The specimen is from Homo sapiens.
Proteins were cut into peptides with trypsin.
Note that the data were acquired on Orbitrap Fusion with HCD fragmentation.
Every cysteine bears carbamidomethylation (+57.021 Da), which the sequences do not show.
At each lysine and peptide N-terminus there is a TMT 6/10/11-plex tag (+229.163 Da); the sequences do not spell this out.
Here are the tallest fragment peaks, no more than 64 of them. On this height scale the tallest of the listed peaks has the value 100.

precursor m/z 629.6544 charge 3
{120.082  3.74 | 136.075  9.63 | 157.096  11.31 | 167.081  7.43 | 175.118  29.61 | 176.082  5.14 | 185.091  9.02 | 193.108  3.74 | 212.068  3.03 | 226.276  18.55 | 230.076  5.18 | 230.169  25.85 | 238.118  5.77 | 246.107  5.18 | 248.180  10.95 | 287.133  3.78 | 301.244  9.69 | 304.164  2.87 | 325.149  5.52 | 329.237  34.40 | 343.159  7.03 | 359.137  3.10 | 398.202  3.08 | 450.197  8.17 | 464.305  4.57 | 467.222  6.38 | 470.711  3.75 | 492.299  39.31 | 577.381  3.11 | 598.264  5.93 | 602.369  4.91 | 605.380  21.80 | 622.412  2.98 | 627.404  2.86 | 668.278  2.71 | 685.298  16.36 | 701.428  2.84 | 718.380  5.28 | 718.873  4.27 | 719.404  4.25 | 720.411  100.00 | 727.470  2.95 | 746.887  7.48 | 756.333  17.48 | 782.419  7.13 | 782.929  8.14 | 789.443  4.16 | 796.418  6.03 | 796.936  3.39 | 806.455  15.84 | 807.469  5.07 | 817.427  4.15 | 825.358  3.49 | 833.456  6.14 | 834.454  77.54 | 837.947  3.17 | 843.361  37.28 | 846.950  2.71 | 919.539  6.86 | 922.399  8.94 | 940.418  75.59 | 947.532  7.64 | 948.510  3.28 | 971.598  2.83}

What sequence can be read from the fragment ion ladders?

Given a precursor m/z of 629.6544 and a charge of 3+, the neutral mass equals 1885.941 Da.

The y series is read from the C-terminus and starts from water plus a proton (19.018):
y1 175.118: +156.100 = R
y2 304.164: +129.046 = E
y3 467.222: +163.058 = Y
y4 598.264: +131.042 = M
y5 685.298: +87.034 = S
y6 756.333: +71.035 = A
y7 843.361: +87.028 = S
y8 940.418: +97.057 = P
Intact peptide (MH+) less the final y ion: 946.53 = residues left unassigned

b ladder, starting at 1.007 for a proton, read from the N-terminus:
b1 329.237: +328.230 = V with the terminal +229.16
b2 492.299: +163.062 = Y
b3 605.380: +113.081 = L/I
b4 720.411: +115.031 = D
b5 834.454: +114.043 = N
b6 947.532: +113.078 = L/I

Matched peptide: VYLDNLPSASMYER. Calculated mass: 1885.945 Da. Note that the steps do not separate L from I.

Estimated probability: 99%
Peak labels:
136.075	imm Y
157.096	int PS-CO
167.081	int PS-H2O
175.118	y1
185.091	int PS
230.076	int DN
230.169	cleaved tag
246.107	int SAS
287.133	y2-NH3
301.244	a1
304.164	y2
329.237	b1
343.159	int LDN
450.197	y3-NH3
464.305	a2
467.222	y3
470.711	y8(2+)
492.299	b2
577.381	a3
598.264	y4
605.380	b3
685.298	y5
720.411	b4
756.333	y6
806.455	a5
817.427	b5-NH3
825.358	y7-H2O
834.454	b5
843.361	y7
919.539	a6
922.399	y8-H2O
940.418	y8
947.532	b6